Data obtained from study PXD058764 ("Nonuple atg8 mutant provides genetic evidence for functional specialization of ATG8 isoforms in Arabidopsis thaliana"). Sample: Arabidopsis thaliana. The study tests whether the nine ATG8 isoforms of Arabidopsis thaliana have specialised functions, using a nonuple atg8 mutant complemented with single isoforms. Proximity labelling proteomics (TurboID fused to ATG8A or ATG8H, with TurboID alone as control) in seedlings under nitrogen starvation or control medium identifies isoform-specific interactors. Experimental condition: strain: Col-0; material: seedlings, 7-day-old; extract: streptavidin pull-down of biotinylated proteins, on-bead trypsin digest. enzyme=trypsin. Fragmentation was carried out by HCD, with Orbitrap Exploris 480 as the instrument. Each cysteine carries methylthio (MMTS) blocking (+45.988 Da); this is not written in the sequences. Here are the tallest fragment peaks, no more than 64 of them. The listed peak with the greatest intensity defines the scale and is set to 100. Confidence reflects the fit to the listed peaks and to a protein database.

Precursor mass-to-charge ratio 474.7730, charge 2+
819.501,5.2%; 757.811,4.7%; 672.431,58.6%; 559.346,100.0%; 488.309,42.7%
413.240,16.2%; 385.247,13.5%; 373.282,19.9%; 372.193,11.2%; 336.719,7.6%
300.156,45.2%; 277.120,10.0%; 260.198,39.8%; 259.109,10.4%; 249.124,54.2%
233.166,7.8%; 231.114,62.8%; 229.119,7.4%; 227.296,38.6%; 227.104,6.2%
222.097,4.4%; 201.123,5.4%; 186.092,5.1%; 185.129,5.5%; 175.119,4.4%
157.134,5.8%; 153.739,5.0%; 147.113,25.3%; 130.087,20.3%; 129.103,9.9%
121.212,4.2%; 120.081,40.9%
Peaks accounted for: 147.113 = y1 +K; 260.198 = y2 +L; 373.282 = y3 +I; 488.309 = y4 +D; 559.346 = y5 +A; 672.431 = y6 +L; 336.719 = y6^2; 819.501 = y7 +F; 277.120 = b2 +EF; 129.103 = y1-18; 130.087 = y1-17; 259.109 = b2-18; 372.193 = b3-18; 249.124 = a2; 157.134 = int(LA-28); 185.129 = int(LA); 201.123 = int(DI-28); 229.119 = int(DI); 300.156 = int(LAD); 413.240 = int(LADI); 120.081 = imm. F
Proposed peptides:
- EFLADILK, secure, 99%
Theoretical neutral mass: 947.5328 Da
Share of listed intensity explained: 78%
Backbone bonds with an ion: 7 of 7
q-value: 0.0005
Observed mass: 947.531 Da
Stretches of unproven order: none